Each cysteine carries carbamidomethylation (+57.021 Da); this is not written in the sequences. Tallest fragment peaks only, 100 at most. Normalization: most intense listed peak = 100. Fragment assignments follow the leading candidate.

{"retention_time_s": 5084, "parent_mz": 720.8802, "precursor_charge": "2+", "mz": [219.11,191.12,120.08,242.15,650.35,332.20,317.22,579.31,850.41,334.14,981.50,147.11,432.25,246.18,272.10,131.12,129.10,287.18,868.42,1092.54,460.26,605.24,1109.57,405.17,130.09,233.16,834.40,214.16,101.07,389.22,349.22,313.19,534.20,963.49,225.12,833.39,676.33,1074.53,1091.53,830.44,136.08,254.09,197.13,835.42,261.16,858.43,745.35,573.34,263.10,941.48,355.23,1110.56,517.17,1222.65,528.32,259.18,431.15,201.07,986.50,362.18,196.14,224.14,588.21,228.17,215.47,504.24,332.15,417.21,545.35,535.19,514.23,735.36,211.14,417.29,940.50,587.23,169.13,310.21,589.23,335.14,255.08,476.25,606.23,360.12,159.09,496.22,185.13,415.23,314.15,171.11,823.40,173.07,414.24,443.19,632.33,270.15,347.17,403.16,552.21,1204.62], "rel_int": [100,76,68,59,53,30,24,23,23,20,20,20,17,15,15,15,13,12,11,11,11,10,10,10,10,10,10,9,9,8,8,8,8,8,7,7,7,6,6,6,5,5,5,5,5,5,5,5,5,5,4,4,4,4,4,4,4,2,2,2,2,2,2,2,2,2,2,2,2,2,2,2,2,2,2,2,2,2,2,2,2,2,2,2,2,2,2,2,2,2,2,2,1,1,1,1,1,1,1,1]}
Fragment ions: y_1 +K = 147.11 | y_2 +V = 246.18 | y_3 +A = 317.22 | y_4 +D = 432.25 | y_5 +F = 579.31 | y_6 +A = 650.35 | y_7 +W[Dioxidation] = 868.42 | y_8 +L = 981.50 | y_10 +IQ = 1222.65 | b_2 +AF = 219.11 | b_3 +I = 332.20 | b_4 +Q = 460.26 | b_5 +L = 573.34 | y_1-H2O = 129.10 | y_1-NH3 = 130.09 | y_2-H2O = 228.17 | y_7-H2O = 850.41 | y_8-H2O = 963.49 | y_9-NH3 = 1092.54 | a_2 = 191.12 | a_5 = 545.35 | internal AV = 171.11 | internal IQ-CO = 214.16 | internal FI-CO = 233.16 | internal IQ = 242.15 | internal FI = 261.16 | internal FD = 263.10 | internal AFD = 334.14 | internal IQL = 355.23 | internal FIQ = 389.22 | internal W[Dioxidation]AFD = 552.21 | Q immonium = 101.07 | F immonium = 120.08 | W immonium = 159.09
Likeliest peptide: AFIQLW[Dioxidation]AFDAVK
Confidence: 90%
Molecular formula: C70H101N15O18 | Calculated monoisotopic mass: 1439.7449 Da | Explained intensity: 72% | Backbone bonds with an ion: 10 of 11 | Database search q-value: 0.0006 | Organism: Homo sapiens | Observed mass: 1439.746 Da | Stretches of unproven order: A1-F2

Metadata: The material is from Homo sapiens. The sample: material: depleted plasma; treatment: adalimumab; clinical group: axial spondyloarthritis, non-responder. The proteins were cleaved with trypsin. The instrument used was Q Exactive HF.